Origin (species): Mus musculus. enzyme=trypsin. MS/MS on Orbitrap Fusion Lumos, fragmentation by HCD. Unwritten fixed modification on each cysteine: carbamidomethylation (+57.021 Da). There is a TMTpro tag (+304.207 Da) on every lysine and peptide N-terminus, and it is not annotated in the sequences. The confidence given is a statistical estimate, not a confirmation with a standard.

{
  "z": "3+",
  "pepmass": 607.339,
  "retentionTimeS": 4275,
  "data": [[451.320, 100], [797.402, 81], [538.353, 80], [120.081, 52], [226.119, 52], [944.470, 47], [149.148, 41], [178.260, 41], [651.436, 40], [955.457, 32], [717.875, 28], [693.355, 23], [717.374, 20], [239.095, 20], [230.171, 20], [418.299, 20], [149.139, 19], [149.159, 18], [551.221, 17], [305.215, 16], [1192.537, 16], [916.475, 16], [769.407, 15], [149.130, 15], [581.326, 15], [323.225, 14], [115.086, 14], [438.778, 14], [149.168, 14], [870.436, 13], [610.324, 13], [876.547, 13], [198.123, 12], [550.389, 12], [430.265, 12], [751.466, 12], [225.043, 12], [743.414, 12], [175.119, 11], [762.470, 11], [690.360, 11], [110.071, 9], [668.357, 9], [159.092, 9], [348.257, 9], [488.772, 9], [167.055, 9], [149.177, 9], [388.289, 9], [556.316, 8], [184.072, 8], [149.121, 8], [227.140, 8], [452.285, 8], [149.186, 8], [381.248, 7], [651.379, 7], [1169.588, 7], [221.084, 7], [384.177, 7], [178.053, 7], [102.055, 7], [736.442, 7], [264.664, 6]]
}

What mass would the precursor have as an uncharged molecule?
First m/z − 1.00728, then × 3: 1818.995 Da.

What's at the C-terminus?
Lysine, i.e. K.

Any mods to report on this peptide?
Nope.

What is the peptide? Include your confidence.
FESEFPQISK
Probability correct: 0.90

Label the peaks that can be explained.
y1 (451.320) | b4 (797.402) | y2 (538.353) | imm(F) (120.081) | internal PQ (226.119) | b5 (944.470) | y3 (651.436) | cleaved tag (305.215) | a5 (916.475) | a4 (769.407) | b2 (581.326) | y5 2+ (438.778) | y5 (876.547) | internal PQ-CO (198.123) | y5-NH3 2+ (430.265) | y4-NH3 (762.470) | b3 (668.357) | b1 (452.285) | y4-H2O 2+ (381.248) | b7 (1169.588) | imm(E) (102.055)